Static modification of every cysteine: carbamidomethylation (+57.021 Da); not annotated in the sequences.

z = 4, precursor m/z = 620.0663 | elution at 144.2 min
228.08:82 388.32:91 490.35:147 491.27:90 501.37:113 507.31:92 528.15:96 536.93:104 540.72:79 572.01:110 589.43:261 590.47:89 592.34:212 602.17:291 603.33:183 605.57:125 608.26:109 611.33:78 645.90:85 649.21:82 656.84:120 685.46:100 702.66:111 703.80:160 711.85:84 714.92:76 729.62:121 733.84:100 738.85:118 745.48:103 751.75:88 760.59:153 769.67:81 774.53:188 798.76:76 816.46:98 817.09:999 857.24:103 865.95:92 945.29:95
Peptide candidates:
- EYLGEGVADDVKEAVQNAVETLK 0.90
Mods: none
Chemical formula: C107H173N27O40
Monoisotopic mass: 2476.2333 Da
Error: +1.1 ppm
Explained intensity: 29%
Taxon: Staphylococcus aureus
Stretches of unproven order: E1-E5, V7-D10, V11-E13, V15-Q16, N17-A18, E20-K23
Annotated peaks: [(490.35, "y4"), (501.37, "y9^2"), (536.93, "y10^2"), (589.43, "y5"), (590.47, "y5 M+1"), (592.34, "b5"), (649.21, "b6"), (703.80, "b13^2"), (714.92, "y13^2"), (738.85, "b14^2"), (774.53, "y7"), (945.29, "b18^2")]

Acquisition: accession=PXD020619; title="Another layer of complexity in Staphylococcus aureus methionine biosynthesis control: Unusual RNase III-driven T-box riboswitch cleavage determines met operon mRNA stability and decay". Sample origin: Staphylococcus aureus subsp. aureus str. Newman. Proteins were subjected to digestion with trypsin. Ions fragmented via CID. Expect fragment mass errors of up to 0.5 m/z.